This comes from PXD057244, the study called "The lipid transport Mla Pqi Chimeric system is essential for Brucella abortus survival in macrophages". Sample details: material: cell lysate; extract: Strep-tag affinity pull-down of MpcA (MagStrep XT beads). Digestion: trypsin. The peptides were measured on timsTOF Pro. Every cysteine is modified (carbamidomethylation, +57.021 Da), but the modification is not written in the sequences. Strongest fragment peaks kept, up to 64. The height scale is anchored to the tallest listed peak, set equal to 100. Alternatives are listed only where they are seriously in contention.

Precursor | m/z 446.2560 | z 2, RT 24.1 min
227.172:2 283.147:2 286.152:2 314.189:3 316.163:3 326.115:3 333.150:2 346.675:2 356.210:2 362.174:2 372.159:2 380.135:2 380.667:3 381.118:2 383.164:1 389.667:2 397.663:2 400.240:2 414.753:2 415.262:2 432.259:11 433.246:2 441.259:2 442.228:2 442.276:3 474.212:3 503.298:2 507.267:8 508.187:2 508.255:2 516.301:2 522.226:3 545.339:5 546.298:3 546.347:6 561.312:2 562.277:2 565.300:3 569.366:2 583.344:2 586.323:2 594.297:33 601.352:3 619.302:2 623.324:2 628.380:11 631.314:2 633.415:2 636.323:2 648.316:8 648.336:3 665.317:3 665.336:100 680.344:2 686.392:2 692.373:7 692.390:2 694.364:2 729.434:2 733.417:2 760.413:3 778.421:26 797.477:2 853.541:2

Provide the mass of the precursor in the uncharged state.
Multiplying (m/z − 1.00728) by 2 gives a neutral mass of 890.497 Da.

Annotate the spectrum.
507.267 y4, 594.297 y5 +S, 665.336 y6 +A, 778.421 y7 +L, 227.172 b2 +IL, 286.152 y2-NH3, 648.316 y6-NH3, 760.413 y7-H2O

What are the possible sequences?
ILASFGQR - 0.99

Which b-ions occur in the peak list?
b2.

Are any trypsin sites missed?
The peptide contains none.